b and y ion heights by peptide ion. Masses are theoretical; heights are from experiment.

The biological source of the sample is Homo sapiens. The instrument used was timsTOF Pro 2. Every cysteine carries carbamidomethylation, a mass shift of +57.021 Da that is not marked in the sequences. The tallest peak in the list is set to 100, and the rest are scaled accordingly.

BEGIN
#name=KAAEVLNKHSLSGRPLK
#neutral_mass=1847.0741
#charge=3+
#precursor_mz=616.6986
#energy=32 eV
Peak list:
429.2638/72% <y8++>
496.2878/98% <b9++>
497.7932/93% <y9++>
499.2875/47% <b5>
513.3508/39% <y4>
539.8038/64% <b10++>
570.3722/100% <y5>
596.3458/74% <b11++>
612.3715/78% <b6>
618.8622/61% <y11++>
657.4042/80% <y6>
675.4042/68% <y12++>
724.9384/80% <y13++>
770.4883/53% <y7>
789.4597/52% <y14++>
794.9495/77% <b15++>
824.9783/77% <y15++>
854.5094/27% <b8>
857.5203/56% <y8>
860.4968/72% <y16++>
994.5792/16% <y9>
1349.8011/23% <y12>
END

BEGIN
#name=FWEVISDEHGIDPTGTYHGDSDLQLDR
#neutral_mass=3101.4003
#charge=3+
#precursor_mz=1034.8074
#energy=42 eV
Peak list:
334.1550/26% <b2>
463.1976/96% <b3>
531.2885/43% <y4>
562.2660/44% <b4>
578.2731/100% <y10++>
644.3726/85% <y5>
675.3501/36% <b5>
738.8393/65% <y13++>
762.3821/32% <b6>
837.8895/53% <y15++>
877.4091/32% <b7>
895.4030/45% <y16++>
951.9451/49% <y17++>
980.4557/53% <y18++>
1006.4517/23% <b8>
1018.4800/31% <y9>
1042.9711/38% <b18++>
1048.9852/39% <y19++>
1071.4818/50% <b19++>
1113.5065/59% <y20++>
1143.5105/27% <b9>
1155.5389/28% <y10>
1171.0200/36% <y21++>
1200.5320/34% <b10>
1214.5360/38% <y22++>
1230.0248/40% <b22++>
1271.0780/76% <y23++>
1313.6161/17% <b11>
1385.1335/48% <y25++>
1428.6431/24% <b12>
1464.6516/16% <b26++>
END

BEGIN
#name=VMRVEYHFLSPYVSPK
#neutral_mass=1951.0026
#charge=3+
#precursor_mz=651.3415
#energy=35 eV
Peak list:
244.1656/33% <y2>
331.1976/41% <y3>
387.2173/27% <b3>
389.6995/52% <b6++>
458.2289/33% <b7++>
486.2857/4% <b4>
531.7631/100% <b8++>
587.8164/26% <y10++>
588.3051/32% <b9++>
593.3293/44% <y5>
615.3283/77% <b5>
631.8212/31% <b10++>
669.3481/38% <y11++>
680.3475/47% <b11++>
690.3821/37% <y6>
761.8792/42% <b12++>
777.4141/36% <y7>
778.3916/42% <b6>
811.4134/36% <b13++>
854.9294/25% <b14++>
861.4541/23% <y14++>
890.4982/48% <y8>
915.4506/41% <b7>
1037.5667/19% <y9>
1062.5189/20% <b8>
1175.6030/7% <b9>
1262.6350/8% <b10>
END

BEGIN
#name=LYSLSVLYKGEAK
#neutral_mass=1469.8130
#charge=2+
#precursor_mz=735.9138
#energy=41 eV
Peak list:
347.1925/81% <y3>
364.1867/94% <b3>
404.2140/75% <y4>
532.3090/98% <y5>
564.3028/20% <b5>
663.3712/95% <b6>
695.3723/81% <y6>
776.4553/100% <b7>
808.4564/78% <y7>
907.5247/45% <y8>
994.5568/97% <y9>
1107.6409/58% <y10>
1194.6729/95% <y11>
END

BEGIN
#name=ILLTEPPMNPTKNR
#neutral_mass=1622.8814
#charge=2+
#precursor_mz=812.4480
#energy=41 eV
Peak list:
340.2595/100% <b3>
570.3497/68% <b5>
615.3573/66% <y5>
957.4935/57% <y8>
1054.5463/62% <y9>
1284.6365/78% <y11>
END

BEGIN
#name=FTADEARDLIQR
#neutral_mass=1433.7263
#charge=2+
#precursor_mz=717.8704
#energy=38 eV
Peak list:
416.2616/88% <y3>
435.1874/92% <b4>
529.3456/74% <y4>
644.3726/41% <y5>
791.3682/48% <b7>
906.3952/30% <b8>
1132.5634/100% <b10>
END

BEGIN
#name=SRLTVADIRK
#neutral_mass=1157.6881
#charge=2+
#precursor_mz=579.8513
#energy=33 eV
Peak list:
357.2245/18% <b3>
416.2980/91% <y3>
531.3250/15% <y4>
557.3406/23% <b5>
628.3777/23% <b6>
743.4046/100% <b7>
802.4781/21% <y7>
856.4887/20% <b8>
915.5622/21% <y8>
END

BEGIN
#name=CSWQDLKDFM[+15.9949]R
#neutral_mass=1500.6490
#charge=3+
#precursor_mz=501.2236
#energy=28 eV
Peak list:
413.2180/36% <y6++>
469.2228/43% <y3>
517.2240/19% <b8++>
534.7607/100% <y8++>
584.2497/51% <y4>
627.8004/51% <y9++>
671.3165/43% <y10++>
712.3447/47% <y5>
825.4287/24% <y6>
940.4557/30% <y7>
1068.5143/21% <y8>
END

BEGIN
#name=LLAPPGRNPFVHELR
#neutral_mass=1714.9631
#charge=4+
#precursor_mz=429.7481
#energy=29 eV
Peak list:
288.2030/29% <y2>
417.2456/25% <y3>
554.3045/36% <y4>
584.3227/37% <y9++>
612.8334/33% <y10++>
653.3729/100% <y5>
661.3598/21% <y11++>
709.8862/35% <y12++>
897.4941/34% <y7>
END

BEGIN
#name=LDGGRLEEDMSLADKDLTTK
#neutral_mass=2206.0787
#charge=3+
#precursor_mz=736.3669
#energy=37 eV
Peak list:
248.1605/78% <y2>
349.2082/13% <y3>
446.2427/50% <y8++>
462.2922/100% <y4>
493.2329/51% <b9++>
502.7848/57% <y9++>
546.3008/62% <y10++>
577.3192/68% <y5>
602.2692/7% <b11++>
611.8210/50% <y11++>
658.8112/51% <b12++>
669.3345/43% <y12++>
705.4141/45% <y6>
820.4411/32% <y7>
870.4316/49% <b8>
891.4782/27% <y8>
929.9462/44% <b17++>
985.4585/28% <b9>
989.9911/73% <y18++>
1047.5046/55% <y19++>
1091.5942/30% <y10>
1116.4990/68% <b10>
1203.5310/18% <b11>
1316.6151/20% <b12>
END

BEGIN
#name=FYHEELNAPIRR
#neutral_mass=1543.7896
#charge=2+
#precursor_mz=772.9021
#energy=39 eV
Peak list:
448.1979/77% <b3>
577.2405/87% <b4>
819.3672/76% <b6>
839.5210/56% <y7>
1101.5000/100% <b9>
1370.6852/34% <b11>
END